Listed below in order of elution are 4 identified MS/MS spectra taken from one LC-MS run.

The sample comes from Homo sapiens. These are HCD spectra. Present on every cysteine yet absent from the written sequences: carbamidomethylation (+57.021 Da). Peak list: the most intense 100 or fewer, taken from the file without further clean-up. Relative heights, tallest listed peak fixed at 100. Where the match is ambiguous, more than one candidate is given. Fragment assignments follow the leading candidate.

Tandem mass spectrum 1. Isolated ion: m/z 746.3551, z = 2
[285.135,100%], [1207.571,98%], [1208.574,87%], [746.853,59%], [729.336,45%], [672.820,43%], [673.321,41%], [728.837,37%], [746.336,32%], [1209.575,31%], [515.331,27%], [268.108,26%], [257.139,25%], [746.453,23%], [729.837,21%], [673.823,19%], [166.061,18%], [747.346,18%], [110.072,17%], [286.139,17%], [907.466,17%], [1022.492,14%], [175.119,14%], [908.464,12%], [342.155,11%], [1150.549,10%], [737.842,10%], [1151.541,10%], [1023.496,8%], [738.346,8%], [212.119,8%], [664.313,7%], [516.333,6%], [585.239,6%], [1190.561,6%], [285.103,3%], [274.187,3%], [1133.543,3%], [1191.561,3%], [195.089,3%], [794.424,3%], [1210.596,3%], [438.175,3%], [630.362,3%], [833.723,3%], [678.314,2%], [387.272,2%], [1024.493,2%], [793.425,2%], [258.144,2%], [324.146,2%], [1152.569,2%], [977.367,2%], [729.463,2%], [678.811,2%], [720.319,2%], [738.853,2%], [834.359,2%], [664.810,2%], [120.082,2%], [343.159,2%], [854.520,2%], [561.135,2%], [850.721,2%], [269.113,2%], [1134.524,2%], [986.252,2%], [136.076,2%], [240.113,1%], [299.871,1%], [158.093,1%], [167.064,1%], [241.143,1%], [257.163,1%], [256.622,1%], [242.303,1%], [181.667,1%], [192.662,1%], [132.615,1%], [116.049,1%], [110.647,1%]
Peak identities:
* 110.072 = imm. H
* 120.082 = imm. F
* 136.076 = imm. Y
* 158.093 = y1-17
* 175.119 = y1
* 195.089 = internal HG
* 257.139 = a2
* 257.163 = y2-17
* 258.144 = a2 isotope
* 274.187 = y2
* 285.135 = b2
* 286.139 = b2 isotope
* 324.146 = b3-18
* 342.155 = b3
* 343.159 = b3 isotope
* 387.272 = y3
* 438.175 = internal HGQD
* 515.331 = y4
* 516.333 = y4 isotope
* 585.239 = b5
* 630.362 = y5
* 664.313 = y11-17^2+
* 664.810 = y11-17^2+ isotope
* 672.820 = y11^2+
* 673.321 = y11^2+ isotope
* 673.823 = y11^2+ 2nd isotope
* 737.842 = p-17^2+
* 738.346 = p-17^2+ isotope
* 738.853 = p-17^2+ 2nd isotope
* 793.425 = y6
* 907.466 = y7
* 908.464 = y7 isotope
* 977.367 = b8
* 1022.492 = y8
* 1023.496 = y8 isotope
* 1024.493 = y8 2nd isotope
* 1150.549 = y9
* 1207.571 = y10
* 1208.574 = y10 isotope
* 1209.575 = y10 2nd isotope
What it could be: {"FHGQDNYDQLVR": "99%"}
Bond coverage: 11 of 11

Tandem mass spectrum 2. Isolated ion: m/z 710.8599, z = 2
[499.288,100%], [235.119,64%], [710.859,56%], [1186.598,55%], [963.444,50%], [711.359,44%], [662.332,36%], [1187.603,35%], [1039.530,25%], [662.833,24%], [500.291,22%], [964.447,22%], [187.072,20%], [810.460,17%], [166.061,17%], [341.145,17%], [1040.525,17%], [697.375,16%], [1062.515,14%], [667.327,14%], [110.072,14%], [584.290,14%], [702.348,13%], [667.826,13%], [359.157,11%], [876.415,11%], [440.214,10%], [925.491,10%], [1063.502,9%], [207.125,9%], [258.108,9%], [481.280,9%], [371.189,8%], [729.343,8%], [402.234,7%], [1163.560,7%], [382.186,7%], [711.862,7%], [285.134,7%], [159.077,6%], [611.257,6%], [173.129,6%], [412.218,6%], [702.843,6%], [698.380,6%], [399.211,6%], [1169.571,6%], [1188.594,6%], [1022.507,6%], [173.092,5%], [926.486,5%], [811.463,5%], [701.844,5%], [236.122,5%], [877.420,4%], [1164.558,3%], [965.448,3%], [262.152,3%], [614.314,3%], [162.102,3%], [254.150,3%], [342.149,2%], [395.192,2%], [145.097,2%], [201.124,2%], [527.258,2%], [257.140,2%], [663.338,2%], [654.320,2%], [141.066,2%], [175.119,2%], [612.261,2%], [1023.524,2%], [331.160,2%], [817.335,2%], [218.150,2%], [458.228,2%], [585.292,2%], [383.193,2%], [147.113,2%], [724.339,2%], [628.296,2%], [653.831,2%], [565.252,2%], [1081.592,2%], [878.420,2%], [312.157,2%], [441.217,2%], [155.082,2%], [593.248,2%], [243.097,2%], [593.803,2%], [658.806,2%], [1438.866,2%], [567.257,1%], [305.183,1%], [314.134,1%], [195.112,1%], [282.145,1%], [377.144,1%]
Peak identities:
* 110.072 = imm. H
* 175.119 = y1
* 207.125 = a2
* 235.119 = b2
* 236.122 = b2 isotope
* 257.140 = internal HF-28
* 262.152 = y2
* 285.134 = internal HF
* 377.144 = internal FND
* 382.186 = b3
* 383.193 = b3 isotope
* 399.211 = y3
* 584.290 = y5
* 585.292 = y5 isotope
* 593.248 = b5-18
* 593.803 = y10^2+
* 611.257 = b5
* 612.261 = b5 isotope
* 662.332 = y11^2+
* 662.833 = y11^2+ isotope
* 663.338 = y11^2+ 2nd isotope
* 697.375 = y6
* 698.380 = y6 isotope
* 702.348 = p-17^2+
* 710.859 = p^2+
* 711.359 = p^2+ isotope
* 711.862 = p^2+ 2nd isotope
* 724.339 = b6
* 810.460 = y7
* 811.463 = y7 isotope
* 925.491 = y8
* 926.486 = y8 isotope
* 1022.507 = b9
* 1039.530 = y9
* 1040.525 = y9 isotope
* 1169.571 = y10-17
* 1186.598 = y10
* 1187.603 = y10 isotope
What it could be: {"PHFNDILGQHSR": "99%"}
Bond coverage: 10 of 11

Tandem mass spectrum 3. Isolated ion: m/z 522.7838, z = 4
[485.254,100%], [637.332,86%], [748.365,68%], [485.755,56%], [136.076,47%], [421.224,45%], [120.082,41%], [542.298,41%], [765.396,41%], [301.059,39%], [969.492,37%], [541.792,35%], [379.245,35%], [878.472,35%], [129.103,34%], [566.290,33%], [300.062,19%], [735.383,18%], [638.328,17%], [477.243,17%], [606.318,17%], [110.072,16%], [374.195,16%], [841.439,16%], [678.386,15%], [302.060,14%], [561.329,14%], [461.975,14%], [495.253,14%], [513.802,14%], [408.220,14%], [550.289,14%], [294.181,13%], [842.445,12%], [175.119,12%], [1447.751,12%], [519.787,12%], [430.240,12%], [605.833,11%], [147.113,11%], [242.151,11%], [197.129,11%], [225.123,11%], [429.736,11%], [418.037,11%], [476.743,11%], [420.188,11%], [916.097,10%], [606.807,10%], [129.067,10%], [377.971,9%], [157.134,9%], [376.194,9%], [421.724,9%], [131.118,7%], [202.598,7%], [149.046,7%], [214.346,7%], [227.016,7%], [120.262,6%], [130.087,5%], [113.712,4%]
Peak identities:
* 110.072 = imm. H
* 120.082 = imm. F
* 129.103 = y1-18
* 130.087 = y1-17
* 136.076 = imm. Y
* 147.113 = y1
* 242.151 = internal QL
* 294.181 = y2
* 374.195 = y7-18^2+
* 379.245 = b3
* 408.220 = y3
* 420.188 = internal ASNF
* 421.224 = b7^2+
* 421.724 = b7^2+ isotope
* 476.743 = b8-17^2+
* 477.243 = y4-18
* 485.254 = b8^2+
* 485.755 = b8^2+ isotope
* 495.253 = y4
* 541.792 = b9^2+
* 542.298 = b9^2+ isotope
* 566.290 = y5
* 605.833 = b10^2+
* 637.332 = y6
* 678.386 = b6
* 748.365 = y7-17
* 765.396 = y7
* 841.439 = b7
* 842.445 = b7 isotope
* 878.472 = y8
* 969.492 = b8
What it could be: {"KIHPMAYQLQLQAASNFK": "99%"}
Bond coverage: 13 of 17

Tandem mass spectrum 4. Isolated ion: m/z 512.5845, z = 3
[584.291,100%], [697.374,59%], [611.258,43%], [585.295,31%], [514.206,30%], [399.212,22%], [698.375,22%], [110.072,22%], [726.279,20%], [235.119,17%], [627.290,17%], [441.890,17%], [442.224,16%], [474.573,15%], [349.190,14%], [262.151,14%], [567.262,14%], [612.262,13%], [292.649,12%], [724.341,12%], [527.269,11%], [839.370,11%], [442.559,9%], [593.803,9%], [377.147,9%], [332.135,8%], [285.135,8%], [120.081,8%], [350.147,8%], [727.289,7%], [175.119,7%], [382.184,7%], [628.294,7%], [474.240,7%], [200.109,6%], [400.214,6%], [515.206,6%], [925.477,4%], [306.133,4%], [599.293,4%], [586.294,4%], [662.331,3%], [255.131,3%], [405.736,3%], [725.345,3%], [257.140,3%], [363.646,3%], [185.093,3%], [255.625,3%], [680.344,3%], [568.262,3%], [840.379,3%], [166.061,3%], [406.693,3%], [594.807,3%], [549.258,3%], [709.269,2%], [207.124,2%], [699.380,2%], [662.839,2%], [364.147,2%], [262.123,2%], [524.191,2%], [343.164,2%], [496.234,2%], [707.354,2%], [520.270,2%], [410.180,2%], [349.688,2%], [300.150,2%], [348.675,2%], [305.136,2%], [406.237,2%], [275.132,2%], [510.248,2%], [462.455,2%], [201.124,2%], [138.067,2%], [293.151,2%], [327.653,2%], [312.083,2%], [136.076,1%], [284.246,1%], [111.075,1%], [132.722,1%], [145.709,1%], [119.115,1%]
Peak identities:
* 110.072 = imm. H
* 111.075 = imm. H isotope
* 120.081 = imm. F
* 175.119 = y1
* 185.093 = a2
* 200.109 = y3^2+
* 207.124 = internal PH-28
* 235.119 = internal PH
* 255.131 = y4-18^2+
* 255.625 = y4-17^2+
* 257.140 = internal HF-28
* 262.151 = y2
* 285.135 = internal HF
* 292.649 = y5^2+
* 293.151 = y5^2+ isotope
* 306.133 = b5^2+
* 332.135 = b3-18
* 343.164 = internal NDI
* 349.190 = y6^2+
* 350.147 = b3
* 363.646 = b6^2+
* 364.147 = b6^2+ isotope
* 377.147 = internal FND
* 382.184 = y3-17
* 399.212 = y3
* 400.214 = y3 isotope
* 405.736 = y7^2+
* 406.237 = y7^2+ isotope
* 410.180 = internal GQHS
* 441.890 = y11^3+
* 442.224 = y11^3+ isotope
* 442.559 = y11^3+ 2nd isotope
* 474.240 = y12^3+
* 496.234 = b9-18^2+
* 514.206 = internal HFND
* 515.206 = internal HFND isotope
* 520.270 = y9^2+
* 527.269 = y4
* 567.262 = y5-17
* 568.262 = y5-17 isotope
* 584.291 = y5
* 585.295 = y5 isotope
* 586.294 = y5 2nd isotope
* 593.803 = y10^2+
* 611.258 = b5
* 612.262 = b5 isotope
* 662.331 = y11^2+
* 680.344 = y6-17
* 697.374 = y6
* 698.375 = y6 isotope
* 699.380 = y6 2nd isotope
* 724.341 = internal PHFNDI
* 725.345 = internal PHFNDI isotope
* 726.279 = b6
* 727.289 = b6 isotope
* 839.370 = b7
* 840.379 = b7 isotope
What it could be: {"DPHFNDILGQHSR": "99%"}
Bond coverage: 12 of 12